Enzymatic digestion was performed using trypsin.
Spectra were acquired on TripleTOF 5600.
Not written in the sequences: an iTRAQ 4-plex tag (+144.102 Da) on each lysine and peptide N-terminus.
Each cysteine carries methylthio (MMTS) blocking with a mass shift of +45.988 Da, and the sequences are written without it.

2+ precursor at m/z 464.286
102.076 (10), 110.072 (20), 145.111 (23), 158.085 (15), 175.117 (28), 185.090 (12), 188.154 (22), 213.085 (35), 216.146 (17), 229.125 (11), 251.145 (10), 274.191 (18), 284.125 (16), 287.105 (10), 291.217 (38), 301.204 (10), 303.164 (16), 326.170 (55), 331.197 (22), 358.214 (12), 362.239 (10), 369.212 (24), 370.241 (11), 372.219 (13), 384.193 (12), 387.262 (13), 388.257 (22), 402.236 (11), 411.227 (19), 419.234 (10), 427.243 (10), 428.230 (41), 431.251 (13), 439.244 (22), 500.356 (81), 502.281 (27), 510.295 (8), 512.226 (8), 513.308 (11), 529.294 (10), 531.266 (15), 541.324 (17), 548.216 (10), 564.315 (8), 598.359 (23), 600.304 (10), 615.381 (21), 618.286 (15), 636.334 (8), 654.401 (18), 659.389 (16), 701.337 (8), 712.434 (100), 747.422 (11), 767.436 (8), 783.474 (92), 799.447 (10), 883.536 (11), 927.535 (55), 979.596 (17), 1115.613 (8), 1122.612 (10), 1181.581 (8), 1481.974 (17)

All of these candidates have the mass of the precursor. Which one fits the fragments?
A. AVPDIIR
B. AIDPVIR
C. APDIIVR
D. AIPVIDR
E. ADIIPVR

The answer is C. For the b and y ions, the match counts are 3 for A, 3 for B, 8 for C, 3 for D and 5 for E.

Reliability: confident
Assigned peaks: 145.111 is whole tag | 175.117 is y1 | 188.154 is a1 | 216.146 is b1 | 274.191 is y2 | 326.170 is int. PDI | 370.241 is y3-NH3 | 428.230 is b3 | 500.356 is y4 | 598.359 is y5-NH3 | 615.381 is y5 | 654.401 is b5 | 712.434 is y6